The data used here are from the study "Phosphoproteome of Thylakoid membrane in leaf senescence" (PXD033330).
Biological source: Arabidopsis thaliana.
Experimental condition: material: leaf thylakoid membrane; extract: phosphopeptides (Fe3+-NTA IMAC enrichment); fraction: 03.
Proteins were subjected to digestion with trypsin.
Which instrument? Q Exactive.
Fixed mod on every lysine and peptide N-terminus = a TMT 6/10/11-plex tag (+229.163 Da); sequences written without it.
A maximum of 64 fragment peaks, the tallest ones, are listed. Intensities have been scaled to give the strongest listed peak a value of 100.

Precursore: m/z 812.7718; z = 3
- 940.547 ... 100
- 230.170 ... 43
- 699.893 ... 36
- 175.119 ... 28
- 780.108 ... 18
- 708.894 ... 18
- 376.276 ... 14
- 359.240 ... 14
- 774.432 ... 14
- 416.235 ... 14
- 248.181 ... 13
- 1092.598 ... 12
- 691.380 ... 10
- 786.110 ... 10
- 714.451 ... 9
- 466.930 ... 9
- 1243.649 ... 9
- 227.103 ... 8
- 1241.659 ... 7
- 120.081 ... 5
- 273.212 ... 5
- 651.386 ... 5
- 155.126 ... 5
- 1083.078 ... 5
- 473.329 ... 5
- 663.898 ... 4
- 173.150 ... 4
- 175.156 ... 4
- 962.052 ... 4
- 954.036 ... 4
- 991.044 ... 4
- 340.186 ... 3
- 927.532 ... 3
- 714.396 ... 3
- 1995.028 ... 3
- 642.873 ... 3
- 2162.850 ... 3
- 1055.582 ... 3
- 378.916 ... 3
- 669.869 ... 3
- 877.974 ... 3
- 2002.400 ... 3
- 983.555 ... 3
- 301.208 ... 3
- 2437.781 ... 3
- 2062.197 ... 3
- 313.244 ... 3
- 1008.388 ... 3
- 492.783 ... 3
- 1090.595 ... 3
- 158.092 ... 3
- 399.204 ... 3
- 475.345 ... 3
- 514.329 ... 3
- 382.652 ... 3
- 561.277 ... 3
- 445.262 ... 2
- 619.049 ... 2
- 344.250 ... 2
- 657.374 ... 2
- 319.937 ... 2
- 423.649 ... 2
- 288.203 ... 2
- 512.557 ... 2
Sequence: ADS[+79.9663]GRKVEDPELLEAIR (prob. 0.99)
PTMs: phosphorylation on S3; Formula: C96[13C]8H177N26[15N]2O36P; Calculated mass: 2435.2827 Da; Error: +4.5 ppm; Explained intensity: 56%; Bond coverage: 9 of 16
Fragment annotation:
* 158.092 = y1-NH3
* 175.119 = y1
* 227.103 = internal-PE
* 230.170 = whole tag
* 273.212 = a1
* 288.203 = y2
* 301.208 = b1
* 340.186 = internal-PEL
* 359.240 = y3
* 416.235 = b2
* 699.893 = b9-H3PO4^2
* 714.451 = y6
* 780.108 = p-H3PO4^3
* 927.532 = y14^2
* 940.547 = y8
* 962.052 = y15-H3PO4^2
* 1055.582 = y9